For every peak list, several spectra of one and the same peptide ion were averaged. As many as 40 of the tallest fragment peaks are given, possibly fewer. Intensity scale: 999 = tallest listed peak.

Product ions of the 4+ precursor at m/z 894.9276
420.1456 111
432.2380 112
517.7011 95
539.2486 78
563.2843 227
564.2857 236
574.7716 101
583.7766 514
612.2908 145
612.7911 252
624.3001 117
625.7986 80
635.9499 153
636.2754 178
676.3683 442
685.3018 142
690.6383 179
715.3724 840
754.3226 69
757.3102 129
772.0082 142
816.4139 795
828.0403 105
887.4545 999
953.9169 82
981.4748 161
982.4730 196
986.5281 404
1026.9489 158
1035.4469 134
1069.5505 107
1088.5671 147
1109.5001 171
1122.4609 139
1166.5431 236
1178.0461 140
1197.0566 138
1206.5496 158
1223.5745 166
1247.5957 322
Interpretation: HTAPGVLSM(+15.99)ANAGPNTN(+0.98)GSQFFIC(+57.02)TVATPWLDGK [70%]; else HTAPGVLSM(+15.99)ANAGPN(+0.98)TNGSQFFIC(+57.02)TVATPWLDGK [10%]; else HTAPGVLSM(+15.99)ANAGPNTNGSQ(+0.98)FFIC(+57.02)TVATPWLDGK [5%]
Ions assigned for the first candidate:
| m/z | ion |
|---|---|
| 420.1456 | SM(+15.99)AN internal |
| 432.2380 | y4 |
| 539.2486 | b11-H2O^2 |
| 563.2843 | b6 |
| 574.7716 | b12-H2O^2 |
| 583.7766 | b12^2 |
| 612.2908 | b13^2 |
| 624.3001 | y11^2 |
| 676.3683 | b7 |
| 715.3724 | y6 |
| 816.4139 | y7 |
| 887.4545 | y8 |
| 981.4748 | b10 |
| 982.4730 | b10+i |
| 986.5281 | y9 |
| 1026.9489 | b21-NH3^2 |
| 1035.4469 | b21^2 |
| 1069.5505 | y10-H2O |
| 1166.5431 | b12 |
| 1197.0566 | y22-H2O^2 |
| 1206.5496 | b13-NH3 |
| 1223.5745 | b13 |
| 1247.5957 | y11 |

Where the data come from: Species sampled: Zea mays. Fragmentation method: CID.